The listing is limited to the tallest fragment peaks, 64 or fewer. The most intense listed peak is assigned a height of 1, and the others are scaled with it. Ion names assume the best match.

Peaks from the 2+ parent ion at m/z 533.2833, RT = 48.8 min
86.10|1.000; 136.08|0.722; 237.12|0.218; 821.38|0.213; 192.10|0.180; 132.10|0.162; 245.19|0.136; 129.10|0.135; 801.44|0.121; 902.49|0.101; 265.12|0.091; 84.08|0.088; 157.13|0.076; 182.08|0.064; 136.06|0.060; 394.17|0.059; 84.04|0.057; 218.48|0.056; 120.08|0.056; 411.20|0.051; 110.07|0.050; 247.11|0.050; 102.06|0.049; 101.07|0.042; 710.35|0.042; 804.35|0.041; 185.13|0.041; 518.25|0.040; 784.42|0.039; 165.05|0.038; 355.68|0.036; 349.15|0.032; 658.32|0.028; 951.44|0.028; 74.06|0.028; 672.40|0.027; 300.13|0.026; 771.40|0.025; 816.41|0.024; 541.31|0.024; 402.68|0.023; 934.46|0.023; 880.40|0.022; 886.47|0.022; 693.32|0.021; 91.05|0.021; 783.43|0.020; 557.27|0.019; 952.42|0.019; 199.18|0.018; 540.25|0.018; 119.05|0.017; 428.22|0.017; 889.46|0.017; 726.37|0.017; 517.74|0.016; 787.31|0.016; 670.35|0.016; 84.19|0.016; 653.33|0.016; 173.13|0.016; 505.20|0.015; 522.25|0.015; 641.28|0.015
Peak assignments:
  86.10 imm. L/I
  136.08 imm. Y
  237.12 a2
  821.38 b7
  132.10 y1
  245.19 y2
  801.44 y7
  902.49 y8
  265.12 b2
  84.08 imm. K-NH3
  394.17 b3
  84.04 imm. E-H2O
  411.20 b7^2+
  247.11 b2-H2O
  102.06 imm. E
  101.07 imm. Q
  804.35 b7-NH3
  784.42 y7-NH3
  74.06 imm. T
  672.40 y6
  300.13 internal-NGQ
  402.68 b7-NH3^2+
  934.46 b8
  693.32 b6
  783.43 y7-H2O
  428.22 internal-KNGQ
  522.25 b4
Putative peptide: YTEKNGQLI
Confidence: firm
Modified residues: none | Chemical formula: C47H76N12O16 | Precursor mass error: +1.7 ppm | Bond coverage: 7 of 8 | Protein: Presenilin-2 (PSEN2, P49810) | Location: 112-120 | Neutral mass: 1064.552 Da | Order not shown by the fragments: N5-G6

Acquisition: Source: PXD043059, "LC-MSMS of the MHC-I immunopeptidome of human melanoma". Sample from Homo sapiens. Sample details: extract: MHC class I immunoprecipitated peptides. Take into account that no protease digestion was applied to these peptides. Acquired on orbitrap.